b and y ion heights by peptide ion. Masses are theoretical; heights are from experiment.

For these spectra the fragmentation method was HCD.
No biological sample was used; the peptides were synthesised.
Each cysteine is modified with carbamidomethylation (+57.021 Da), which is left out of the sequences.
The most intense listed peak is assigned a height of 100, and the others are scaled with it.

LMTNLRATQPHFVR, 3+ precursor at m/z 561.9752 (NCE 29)
Masse 175.119, Int. 7 [y1]
Masse 245.132, Int. 7 [b2]
Masse 274.187, Int. 1 [y2]
Masse 279.661, Int. 1 [y4²⁺]
Masse 328.187, Int. 7 [y5²⁺]
Masse 421.256, Int. 5 [y3]
Masse 556.310, Int. 16 [y9²⁺]
Masse 558.315, Int. 4 [y4]
Masse 612.852, Int. 2 [y10²⁺]
Masse 655.367, Int. 17 [y5]
Masse 669.873, Int. 12 [y11²⁺]
Masse 720.397, Int. 100 [y12²⁺]
Masse 785.917, Int. 39 [y13²⁺]
Masse 901.492, Int. 1 [b8]
Masse 955.511, Int. 1 [y8]
Masse 1029.551, Int. 5 [b9]

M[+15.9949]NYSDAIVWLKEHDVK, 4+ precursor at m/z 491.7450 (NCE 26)
Masse 147.113, Int. 17 [y1]
Masse 246.181, Int. 33 [y2]
Masse 262.086, Int. 4 [b2]
Masse 352.194, Int. 2 [y8³⁺]
Masse 378.206, Int. 3 [y6²⁺]
Masse 385.217, Int. 12 [y9³⁺]
Masse 425.149, Int. 4 [b3]
Masse 434.748, Int. 16 [y7²⁺]
Masse 498.267, Int. 3 [y4]
Masse 527.788, Int. 74 [y8²⁺]
Masse 577.322, Int. 100 [y9²⁺]
Masse 627.208, Int. 16 [b5]
Masse 627.310, Int. 7 [y5]
Masse 633.864, Int. 15 [y10²⁺]
Masse 669.382, Int. 11 [y11²⁺]
Masse 698.245, Int. 34 [b6]
Masse 726.896, Int. 4 [y12²⁺]
Masse 755.405, Int. 17 [y6]
Masse 770.412, Int. 5 [y13²⁺]
Masse 811.329, Int. 15 [b7]
Masse 868.489, Int. 14 [y7]

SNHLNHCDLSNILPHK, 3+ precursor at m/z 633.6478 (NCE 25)
Masse 147.113, Int. 30 [y1]
Masse 202.082, Int. 7 [b2]
Masse 284.172, Int. 10 [y2]
Masse 339.141, Int. 21 [b3]
Masse 352.167, Int. 9 [b6²⁺]
Masse 381.224, Int. 92 [y3]
Masse 432.182, Int. 10 [b7²⁺]
Masse 461.279, Int. 10 [y8²⁺]
Masse 489.696, Int. 76 [b8²⁺]
Masse 494.309, Int. 45 [y4]
Masse 546.238, Int. 79 [b9²⁺]
Masse 589.754, Int. 12 [b10²⁺]
Masse 598.808, Int. 19 [y10²⁺]
Masse 607.393, Int. 25 [y5]
Masse 646.775, Int. 91 [b11²⁺]
Masse 667.338, Int. 22 [y11²⁺]
Masse 703.318, Int. 100 [b12²⁺]
Masse 703.327, Int. 100 [b6]
Masse 721.436, Int. 30 [y6]
Masse 724.359, Int. 25 [y12²⁺]
Masse 759.860, Int. 57 [b13²⁺]
Masse 780.901, Int. 33 [y13²⁺]
Masse 808.468, Int. 57 [y7]
Masse 849.431, Int. 44 [y14²⁺]
Masse 876.915, Int. 30 [b15²⁺]
Masse 921.552, Int. 12 [y8]
Masse 978.385, Int. 8 [b8]
Masse 1036.579, Int. 21 [y9]

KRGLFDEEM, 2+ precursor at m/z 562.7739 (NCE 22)
Masse 150.058, Int. 23 [y1]
Masse 279.101, Int. 6 [y2]
Masse 285.203, Int. 2 [b2]
Masse 359.206, Int. 9 [b6²⁺]
Masse 408.144, Int. 8 [y3]
Masse 423.727, Int. 10 [b7²⁺]
Masse 455.309, Int. 2 [b4]
Masse 488.248, Int. 100 [b8²⁺]
Masse 523.170, Int. 3 [y4]
Masse 602.377, Int. 7 [b5]
Masse 717.404, Int. 27 [b6]
Masse 846.447, Int. 25 [b7]
Masse 975.489, Int. 22 [b8]
Masse 996.445, Int. 3 [y8]

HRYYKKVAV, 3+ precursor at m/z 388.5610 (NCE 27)
Masse 118.086, Int. 54 [y1]
Masse 189.123, Int. 48 [y2]
Masse 294.167, Int. 8 [b2]
Masse 374.698, Int. 21 [b5²⁺]
Masse 438.746, Int. 44 [b6²⁺]
Masse 488.280, Int. 91 [b7²⁺]
Masse 513.808, Int. 14 [y8²⁺]
Masse 523.798, Int. 100 [b8²⁺]
Masse 620.294, Int. 13 [b4]
Masse 748.389, Int. 36 [b5]